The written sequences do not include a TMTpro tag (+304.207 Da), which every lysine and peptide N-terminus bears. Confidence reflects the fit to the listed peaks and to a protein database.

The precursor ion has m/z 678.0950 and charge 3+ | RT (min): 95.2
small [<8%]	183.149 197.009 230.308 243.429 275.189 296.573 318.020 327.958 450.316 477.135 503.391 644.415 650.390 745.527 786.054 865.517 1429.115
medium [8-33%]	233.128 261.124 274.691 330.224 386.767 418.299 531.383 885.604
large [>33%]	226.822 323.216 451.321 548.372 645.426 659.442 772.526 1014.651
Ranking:
  LLQLLEPYLPPK - confident, 99%
Modified residues: only the fixed ones
Chemical formula: C86[13C]14H164N16[15N]4O23
Share of listed intensity explained: 75%
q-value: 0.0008
Precursor neutral mass: 2031.263 Da
Stretches of unproven order: P7-L9
Marked peaks:
* 233.13 = internal PY-CO
* 261.12 = internal PY
* 274.69 = y(2) 2+
* 323.22 = y(3) 2+
* 418.30 = b(1)
* 451.32 = y(1)
* 503.39 = a(2)
* 531.38 = b(2)
* 548.37 = y(2)
* 645.43 = y(3)
* 659.44 = b(3)
* 772.53 = b(4)
* 885.60 = b(5)
* 1014.65 = b(6)

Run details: The protein sample was treated with trypsin for digestion. What were the spectra measured on? Orbitrap Fusion Lumos.